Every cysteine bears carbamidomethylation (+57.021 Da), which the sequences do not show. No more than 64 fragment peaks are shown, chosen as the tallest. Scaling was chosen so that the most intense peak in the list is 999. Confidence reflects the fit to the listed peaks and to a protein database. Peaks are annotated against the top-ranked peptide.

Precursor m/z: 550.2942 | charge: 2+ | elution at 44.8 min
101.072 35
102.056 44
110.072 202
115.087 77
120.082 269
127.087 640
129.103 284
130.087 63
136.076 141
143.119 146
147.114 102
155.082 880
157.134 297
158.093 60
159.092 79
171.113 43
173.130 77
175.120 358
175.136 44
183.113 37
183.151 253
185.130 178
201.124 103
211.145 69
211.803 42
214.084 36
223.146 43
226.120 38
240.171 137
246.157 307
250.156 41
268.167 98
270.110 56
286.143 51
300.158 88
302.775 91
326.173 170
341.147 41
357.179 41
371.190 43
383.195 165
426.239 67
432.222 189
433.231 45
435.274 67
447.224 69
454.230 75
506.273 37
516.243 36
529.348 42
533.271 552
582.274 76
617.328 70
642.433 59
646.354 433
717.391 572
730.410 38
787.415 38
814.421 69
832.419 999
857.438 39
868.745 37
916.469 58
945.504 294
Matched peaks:
175.12,y1
246.16,y2
432.22,y4
533.27,y5
646.35,y6
717.39,y7
832.42,y8
945.50,y9
155.08,b2
268.17,b3
383.20,b4
454.23,b5
158.09,y1-NH3
516.24,y5-NH3
250.16,b3-H2O
127.09,a2
240.17,a3
426.24,a5
157.13,AI-CO internal
183.15,PI-CO internal
185.13,AI internal
211.15,PI internal
300.16,IDA internal
326.17,PID internal
102.06,E immonium
Rank 1: GPIDAITGEAR
How sure: 0.99
Modified residues: none
Molecular formula: C46H78N14O17
Precursor error: +6.3 ppm
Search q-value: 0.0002
Precursor neutral mass: 1098.574 Da
Order not shown by the fragments: G1-P2, G8-E9

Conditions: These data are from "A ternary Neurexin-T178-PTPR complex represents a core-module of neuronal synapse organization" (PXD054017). Organisms in this study: Mus musculus and Rattus norvegicus. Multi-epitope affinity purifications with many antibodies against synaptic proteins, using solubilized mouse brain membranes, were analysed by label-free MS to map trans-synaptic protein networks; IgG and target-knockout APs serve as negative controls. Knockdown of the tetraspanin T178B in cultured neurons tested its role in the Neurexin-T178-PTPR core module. Cleaved with trypsin. How were the ions fragmented? By HCD.